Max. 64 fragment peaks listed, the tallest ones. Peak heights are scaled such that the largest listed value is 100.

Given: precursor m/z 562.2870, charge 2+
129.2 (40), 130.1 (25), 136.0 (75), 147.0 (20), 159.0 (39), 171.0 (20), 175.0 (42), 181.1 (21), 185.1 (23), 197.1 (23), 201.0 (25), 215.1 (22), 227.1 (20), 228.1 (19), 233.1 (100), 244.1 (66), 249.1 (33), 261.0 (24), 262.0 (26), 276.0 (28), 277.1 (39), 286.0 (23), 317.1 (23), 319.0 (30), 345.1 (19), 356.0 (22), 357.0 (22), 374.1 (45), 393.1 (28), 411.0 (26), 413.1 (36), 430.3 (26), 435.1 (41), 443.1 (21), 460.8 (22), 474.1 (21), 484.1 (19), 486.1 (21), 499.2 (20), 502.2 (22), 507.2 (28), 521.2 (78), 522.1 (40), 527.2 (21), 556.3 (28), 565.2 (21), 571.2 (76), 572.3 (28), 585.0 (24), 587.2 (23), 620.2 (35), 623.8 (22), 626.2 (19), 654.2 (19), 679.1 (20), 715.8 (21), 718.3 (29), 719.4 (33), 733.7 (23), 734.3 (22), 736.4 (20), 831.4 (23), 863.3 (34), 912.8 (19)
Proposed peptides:
  IFEFDDIPK (prob. 0.99)
Mods: none | Theoretical neutral mass: 1122.5597 Da | Precursor mass error: -0.2 ppm | Explained intensity: 17% | Bond coverage: 5 of 8 | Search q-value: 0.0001 | Protein: Condensation domain-containing protein (Tery_2889, Q110L5) | Observed mass: 1122.559 Da | Order not shown by the fragments: I1-F2, D5-I7
Peak labels:
y1 147.0
y2 244.1
y5 587.2
y6 734.3
y7 863.3
b2 261.0
y1-H2O 129.2
a2 233.1

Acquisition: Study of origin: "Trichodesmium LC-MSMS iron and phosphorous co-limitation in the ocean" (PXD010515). The sample originates from Trichodesmium erythraeum IMS101. Sample conditions: strain: IMS101. For digestion, trypsin was used. Measurements were performed with Orbitrap Fusion as the instrument. The fragment scans are low resolution (about ±0.5 m/z).